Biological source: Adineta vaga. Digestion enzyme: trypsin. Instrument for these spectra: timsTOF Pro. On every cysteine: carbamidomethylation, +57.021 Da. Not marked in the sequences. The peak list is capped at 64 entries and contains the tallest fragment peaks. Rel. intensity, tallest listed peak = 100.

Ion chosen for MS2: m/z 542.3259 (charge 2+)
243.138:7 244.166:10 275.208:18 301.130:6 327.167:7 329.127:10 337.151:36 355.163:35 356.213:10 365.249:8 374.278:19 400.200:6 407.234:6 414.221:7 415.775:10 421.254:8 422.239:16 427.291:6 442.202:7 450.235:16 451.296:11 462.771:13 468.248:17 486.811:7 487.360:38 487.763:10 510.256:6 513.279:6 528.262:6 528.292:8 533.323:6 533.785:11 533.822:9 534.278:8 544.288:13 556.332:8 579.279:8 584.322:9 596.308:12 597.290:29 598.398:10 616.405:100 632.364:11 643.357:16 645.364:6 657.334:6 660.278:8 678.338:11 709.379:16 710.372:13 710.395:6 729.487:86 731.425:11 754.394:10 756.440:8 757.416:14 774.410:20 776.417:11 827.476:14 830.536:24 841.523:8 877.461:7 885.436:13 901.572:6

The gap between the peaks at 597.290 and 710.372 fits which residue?
The match is leucine or isoleucine (L/I): gap 113.082, residue mass 113.084.

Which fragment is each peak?
m/z 275.208: y2 +KK
m/z 374.278: y3 +V
m/z 487.360: y4 +I
m/z 616.405: y5 +E
m/z 729.487: y6 +L
m/z 365.249: y6^2+
m/z 830.536: y7 +T
m/z 415.775: y7^2+
m/z 901.572: y8 +A
m/z 451.296: y8^2+
m/z 486.811: y9^2+ +A
m/z 355.163: b4
m/z 468.248: b5 +L
m/z 597.290: b6 +E
m/z 710.372: b7 +I
m/z 598.398: y5-H2O
m/z 337.151: b4-H2O
m/z 450.235: b5-H2O
m/z 579.279: b6-H2O
m/z 327.167: a4
m/z 533.323: parent-H2O^2+

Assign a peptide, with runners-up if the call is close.
(-17.03)-QAATLEIVKK
Certainty: near certain, 99%
Runners-up: none

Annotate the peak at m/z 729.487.
m/z 729.487, ion y6, the last 6 residues (LEIVKK), charge 1+.